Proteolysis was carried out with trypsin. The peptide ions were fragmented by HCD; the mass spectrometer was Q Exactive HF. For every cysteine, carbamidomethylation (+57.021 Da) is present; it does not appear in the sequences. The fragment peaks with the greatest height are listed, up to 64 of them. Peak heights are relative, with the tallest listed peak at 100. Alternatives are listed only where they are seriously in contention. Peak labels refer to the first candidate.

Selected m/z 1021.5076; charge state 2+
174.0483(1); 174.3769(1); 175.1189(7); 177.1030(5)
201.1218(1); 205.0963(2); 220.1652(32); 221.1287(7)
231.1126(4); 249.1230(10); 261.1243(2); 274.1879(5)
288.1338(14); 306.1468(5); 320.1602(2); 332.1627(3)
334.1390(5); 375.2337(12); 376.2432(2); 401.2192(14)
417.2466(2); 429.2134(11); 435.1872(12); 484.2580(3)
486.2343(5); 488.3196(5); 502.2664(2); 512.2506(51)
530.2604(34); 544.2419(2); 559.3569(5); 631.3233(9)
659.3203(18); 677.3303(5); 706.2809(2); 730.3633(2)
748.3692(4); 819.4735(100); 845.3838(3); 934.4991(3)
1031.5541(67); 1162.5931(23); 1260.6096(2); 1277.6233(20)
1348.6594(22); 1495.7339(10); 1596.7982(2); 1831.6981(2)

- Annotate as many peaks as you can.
  175.1189: y1
177.1030: int(GF-CO)
201.1218: int(TV)
205.0963: int(GF)
221.1287: int(FT-CO)
231.1126: int(FT-H2O)
249.1230: int(FT)
261.1243: int(PY)
274.1879: y2
288.1338: int(GFT-H2O)
306.1468: int(GFT)
320.1602: int(TFA)
332.1627: int(PYA)
334.1390: int(FAD)
375.2337: y3
429.2134: b4-NH3
435.1872: int(TFAD)
488.3196: y4
530.2604: b5-NH3
544.2419: int(PDPYA)
559.3569: y5
677.3303: b6-NH3
748.3692: y13++
819.4735: y7
934.4991: y8
1031.5541: y9
1162.5931: y10
1277.6233: y11
1348.6594: y12
1495.7339: y13

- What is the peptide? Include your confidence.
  {"QLGFTFADMPDPYALTVR": 0.99}